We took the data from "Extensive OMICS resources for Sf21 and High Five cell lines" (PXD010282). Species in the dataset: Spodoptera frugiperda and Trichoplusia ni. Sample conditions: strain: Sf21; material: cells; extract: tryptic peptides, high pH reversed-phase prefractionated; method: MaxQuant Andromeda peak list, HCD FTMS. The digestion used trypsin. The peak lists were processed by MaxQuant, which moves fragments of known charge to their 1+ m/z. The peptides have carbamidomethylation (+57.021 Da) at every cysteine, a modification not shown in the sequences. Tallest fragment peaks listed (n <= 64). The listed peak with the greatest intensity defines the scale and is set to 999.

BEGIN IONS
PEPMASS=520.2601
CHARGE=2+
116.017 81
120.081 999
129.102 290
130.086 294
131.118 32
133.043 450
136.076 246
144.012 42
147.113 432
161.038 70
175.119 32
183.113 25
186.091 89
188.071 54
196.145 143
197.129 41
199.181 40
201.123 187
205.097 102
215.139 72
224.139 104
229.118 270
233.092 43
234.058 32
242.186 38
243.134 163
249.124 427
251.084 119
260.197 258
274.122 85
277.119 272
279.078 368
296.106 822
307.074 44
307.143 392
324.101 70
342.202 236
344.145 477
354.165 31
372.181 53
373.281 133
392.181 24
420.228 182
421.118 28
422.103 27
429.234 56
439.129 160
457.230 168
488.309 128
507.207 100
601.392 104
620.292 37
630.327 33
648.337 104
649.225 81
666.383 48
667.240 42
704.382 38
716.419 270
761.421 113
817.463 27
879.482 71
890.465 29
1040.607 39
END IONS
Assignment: CYDIDLLK
Reliability: 0.99
Also possible: nothing close
Chemical formula: C46H74N10O15S | Calculated mass: 1038.5056 Da | Precursor mass error: +0.1 ppm | Matched intensity: 49% | Bond coverage: 7 of 7 | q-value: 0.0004 | Precursor neutral mass: 1038.506 Da | Stretches of unproven order: none
Marked peaks: 129.10: y1-18 | 130.09: y1-17 | 133.04: a1 | 136.08: immonium Y | 147.11: y1 | 242.19: y2-18 | 260.20: y2 | 296.11: a2 | 324.10: b2 | 342.20: int(IDL) | 344.15: int(DID) | 373.28: y3 | 392.18: int(YDI) | 421.12: b3-18 | 439.13: b3 | 457.23: int(DIDL) | 488.31: y4 | 507.21: int(YDID) | 601.39: y5 | 649.23: b5-18 | 667.24: b5 | 716.42: y6 | 879.48: y7